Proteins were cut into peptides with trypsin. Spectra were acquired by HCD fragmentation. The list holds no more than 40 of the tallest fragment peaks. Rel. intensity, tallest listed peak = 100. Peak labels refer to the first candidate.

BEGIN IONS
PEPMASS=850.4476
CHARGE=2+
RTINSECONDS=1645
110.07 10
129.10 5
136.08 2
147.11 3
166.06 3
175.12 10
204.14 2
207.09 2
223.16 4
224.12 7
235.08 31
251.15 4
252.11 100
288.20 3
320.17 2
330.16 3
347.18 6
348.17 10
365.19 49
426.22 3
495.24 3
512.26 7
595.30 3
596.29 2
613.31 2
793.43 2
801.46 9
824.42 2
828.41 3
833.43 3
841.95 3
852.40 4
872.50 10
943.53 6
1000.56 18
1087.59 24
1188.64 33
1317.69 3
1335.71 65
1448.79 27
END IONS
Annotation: 175.12 y(1) +R, 288.20 y(2) +I, 801.46 y(8), 872.50 y(9) +A, 943.53 y(10) +A, 1000.56 y(11) +G, 1087.59 y(12) +S, 1188.64 y(13) +T, 1335.71 y(14) +F, 1448.79 y(15) +I, 793.43 y(16)++ +H, 252.11 b(2) +NH, 365.19 b(3) +I, 512.26 b(4) +F, 613.31 b(5) +T, 828.41 b(8) +SGA, 1317.69 y(14)-H2O, 235.08 b(2)-NH3, 347.18 b(3)-H2O, 348.17 b(3)-NH3, 495.24 b(4)-NH3, 595.30 b(5)-H2O, 224.12 a(2), 223.16 int(HI-CO), 251.15 int(HI), 110.07 Imm-H
Shortlist:
1) NHIFTSGAAGTNAAVIR: 0.99
Bonds covered: 11 of 16 | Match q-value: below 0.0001 | Residues whose order the peaks leave open: G10-V15